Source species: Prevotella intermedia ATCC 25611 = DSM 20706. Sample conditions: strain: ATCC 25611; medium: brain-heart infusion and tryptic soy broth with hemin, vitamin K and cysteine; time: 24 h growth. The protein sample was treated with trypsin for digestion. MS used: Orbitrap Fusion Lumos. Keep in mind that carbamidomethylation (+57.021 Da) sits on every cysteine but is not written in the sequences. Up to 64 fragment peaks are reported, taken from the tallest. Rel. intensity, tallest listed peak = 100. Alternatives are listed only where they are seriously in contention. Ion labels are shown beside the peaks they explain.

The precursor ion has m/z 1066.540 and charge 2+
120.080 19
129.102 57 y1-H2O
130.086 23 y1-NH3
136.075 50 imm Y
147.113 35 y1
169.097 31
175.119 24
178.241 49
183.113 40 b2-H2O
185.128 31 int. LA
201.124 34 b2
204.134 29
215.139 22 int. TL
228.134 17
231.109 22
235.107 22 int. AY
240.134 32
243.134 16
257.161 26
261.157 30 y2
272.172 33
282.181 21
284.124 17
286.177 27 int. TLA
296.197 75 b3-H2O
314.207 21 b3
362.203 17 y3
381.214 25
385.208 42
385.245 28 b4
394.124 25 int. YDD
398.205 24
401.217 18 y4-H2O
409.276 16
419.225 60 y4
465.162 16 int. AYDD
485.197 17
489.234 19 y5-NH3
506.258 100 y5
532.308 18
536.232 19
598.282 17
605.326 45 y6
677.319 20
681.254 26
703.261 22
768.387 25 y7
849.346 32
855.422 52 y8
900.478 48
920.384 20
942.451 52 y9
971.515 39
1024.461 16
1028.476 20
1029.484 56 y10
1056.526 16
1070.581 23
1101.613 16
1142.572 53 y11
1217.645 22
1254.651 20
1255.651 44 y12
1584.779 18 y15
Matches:
1. VTLAYDDVLLSSSYVSGTNK: 99%
Modified residues: none
Theoretical neutral mass: 2131.0685 Da
Backbone bonds with an ion: 16 of 19
Observed mass: 2131.065 Da